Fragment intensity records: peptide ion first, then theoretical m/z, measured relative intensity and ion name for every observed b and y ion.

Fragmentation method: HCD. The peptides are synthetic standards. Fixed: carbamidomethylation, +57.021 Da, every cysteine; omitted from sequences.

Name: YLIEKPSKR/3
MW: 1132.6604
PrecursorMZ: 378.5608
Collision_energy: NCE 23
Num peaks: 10
175.119 1 y1
244.153 2 y4++
277.155 11 b2
308.200 7 y5++
372.718 8 b6++
429.264 100 y7++
485.806 38 y8++
487.299 13 y4
615.394 5 y5
744.436 3 y6

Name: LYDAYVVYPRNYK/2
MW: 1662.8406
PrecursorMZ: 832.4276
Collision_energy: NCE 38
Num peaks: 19
147.113 5 y1
277.155 34 b2
310.176 3 y2
392.182 84 b3
424.219 12 y3
463.219 23 b4
470.256 1 y7++
580.320 5 y4
626.282 7 b5
677.373 64 y5
725.350 3 b6
824.419 5 b7
840.436 65 y6
939.505 100 y7
1038.573 76 y8
1201.636 40 y9
1272.674 24 y10
1387.700 27 y11
1550.764 1 y12

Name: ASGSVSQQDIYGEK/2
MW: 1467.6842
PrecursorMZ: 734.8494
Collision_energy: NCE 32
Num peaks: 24
147.113 13 y1
159.076 18 b2
216.098 10 b3
276.155 5 y2
303.130 23 b4
333.177 36 y3
402.198 5 b5
489.230 4 b6
490.738 2 y8++
496.240 60 y4
534.254 7 y9++
583.788 6 y10++
609.324 22 y5
617.289 2 b7
627.304 2 y11++
699.331 2 y13++
724.351 28 y6
852.410 36 y7
860.374 1 b9
980.468 32 y8
1067.500 100 y9
1166.569 19 y10
1253.601 4 y11
1310.622 7 y12

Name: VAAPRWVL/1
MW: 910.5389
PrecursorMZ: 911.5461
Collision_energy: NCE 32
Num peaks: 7
171.113 11 b2
242.150 8 b3
495.304 100 b5
670.404 41 y5
681.383 19 b6
741.441 14 y6
780.452 37 b7

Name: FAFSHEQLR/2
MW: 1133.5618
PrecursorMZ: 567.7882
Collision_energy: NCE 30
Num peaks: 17
175.119 20 y1
219.113 54 b2
288.203 8 y2
341.685 50 y5++
366.181 10 b3
385.201 46 y6++
416.262 20 y3
458.735 100 y7++
494.254 64 y8++
545.304 48 y4
590.272 2 b5
682.363 54 y5
719.315 3 b6
769.395 94 y6
847.373 5 b7
916.464 80 y7
987.501 15 y8

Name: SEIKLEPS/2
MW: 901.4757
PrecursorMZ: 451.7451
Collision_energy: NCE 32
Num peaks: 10
106.050 4 y1
203.103 100 y2
217.082 51 b2
330.166 5 b3
399.224 35 b7++
458.261 6 b4
571.345 12 b5
573.324 19 y5
686.408 24 y6
700.388 31 b6

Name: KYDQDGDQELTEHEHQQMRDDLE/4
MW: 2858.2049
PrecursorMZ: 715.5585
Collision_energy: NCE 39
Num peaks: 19
148.060 100 y1
292.166 20 b2
376.171 8 y3
407.193 40 b3
535.251 20 b4
647.299 32 y5
650.278 36 b5
707.299 20 b6
719.312 36 y11++
778.340 32 y6
822.326 56 b7
834.358 20 y13++
890.900 16 y14++
906.399 32 y7
950.385 12 b8
1034.457 40 y8
1079.428 12 b9
1171.516 48 y9
1300.559 24 y10

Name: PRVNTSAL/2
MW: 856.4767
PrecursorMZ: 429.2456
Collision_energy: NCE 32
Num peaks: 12
132.102 100 y1
203.139 42 y2
234.140 11 b4++
254.161 18 b2
284.664 12 b5++
290.171 1 y3
328.180 4 b6++
353.230 5 b3
467.272 31 b4
568.320 33 b5
655.352 59 b6
726.389 60 b7

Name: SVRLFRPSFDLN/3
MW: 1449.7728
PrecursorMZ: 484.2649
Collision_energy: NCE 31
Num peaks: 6
133.061 17 y1
380.235 2 b6++
472.277 2 b8++
545.811 3 b9++
603.325 100 b10++
659.867 16 b11++

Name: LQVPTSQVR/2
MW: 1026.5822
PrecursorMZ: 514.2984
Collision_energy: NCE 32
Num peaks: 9
175.119 3 y1
242.150 100 b2
341.218 10 b3
344.193 15 y6++
393.727 3 y7++
489.278 2 y4
590.326 4 y5
687.378 91 y6
786.447 29 y7

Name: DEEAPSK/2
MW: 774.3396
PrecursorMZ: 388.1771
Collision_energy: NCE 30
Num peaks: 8
147.113 18 y1
234.145 19 y2
245.077 36 b2
331.198 100 y3
374.119 7 b3
402.235 41 y4
531.277 43 y5
660.320 8 y6

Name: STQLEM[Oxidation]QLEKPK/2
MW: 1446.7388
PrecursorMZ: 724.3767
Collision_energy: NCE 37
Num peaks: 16
147.113 14 y1
189.087 18 b2
244.166 100 y2
317.146 24 b3
372.261 41 y3
430.230 11 b4
501.303 18 y4
559.272 5 b5
614.387 15 y5
706.308 2 b6
742.446 9 y6
834.366 1 b7
889.481 12 y7
1018.524 20 y8
1131.608 10 y9
1259.666 2 y10

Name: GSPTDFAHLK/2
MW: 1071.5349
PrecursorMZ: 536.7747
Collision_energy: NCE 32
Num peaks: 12
145.061 8 b2
147.113 7 y1
260.197 7 y2
397.256 7 y3
416.222 2 y7++
464.748 100 y8++
468.293 6 y4
508.264 2 y9++
615.361 12 y5
730.388 26 y6
831.436 34 y7
928.489 15 y8